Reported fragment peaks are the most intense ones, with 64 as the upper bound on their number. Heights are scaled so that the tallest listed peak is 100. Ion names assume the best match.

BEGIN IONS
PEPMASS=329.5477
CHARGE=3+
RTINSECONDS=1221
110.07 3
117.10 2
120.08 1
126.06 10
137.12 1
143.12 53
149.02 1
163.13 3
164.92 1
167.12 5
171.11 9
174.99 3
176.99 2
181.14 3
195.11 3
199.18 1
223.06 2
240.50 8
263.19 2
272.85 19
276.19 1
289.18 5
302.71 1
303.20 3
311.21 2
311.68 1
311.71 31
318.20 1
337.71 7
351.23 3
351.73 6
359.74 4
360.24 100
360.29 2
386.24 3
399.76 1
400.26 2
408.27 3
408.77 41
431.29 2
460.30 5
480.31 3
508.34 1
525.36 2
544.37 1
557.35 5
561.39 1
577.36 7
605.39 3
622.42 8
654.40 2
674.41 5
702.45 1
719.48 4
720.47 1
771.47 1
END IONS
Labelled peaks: {"y1": 181.14, "b4": 525.36, "b4 2+": 263.19, "b5": 622.42, "b5 2+": 311.71, "b6 2+": 360.24, "y1-H2O": 163.13, "b4-NH3": 508.34, "b5-NH3": 605.39, "b5-H2O 2+": 302.71, "b5-NH3 2+": 303.20, "b6-NH3": 702.45, "b6-H2O 2+": 351.23, "b6-NH3 2+": 351.73, "int PP-CO": 167.12, "int PP": 195.11, "int TR[Label:13C(6)]VP": 460.30}
Leading candidate: R[Label:13C(6)]TR[Label:13C(6)]VPPSR[Label:13C(6)] 45%

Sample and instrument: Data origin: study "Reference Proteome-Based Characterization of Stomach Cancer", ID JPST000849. The biological material was derived from Homo sapiens. Recorded for this sample: strain: SNU-1; material: cells; health: stomach cancer; fraction: fraction 7. Proteins were cut into peptides with trypsin. The measurements used Q Exactive as the mass spectrometer and HCD for fragmentation.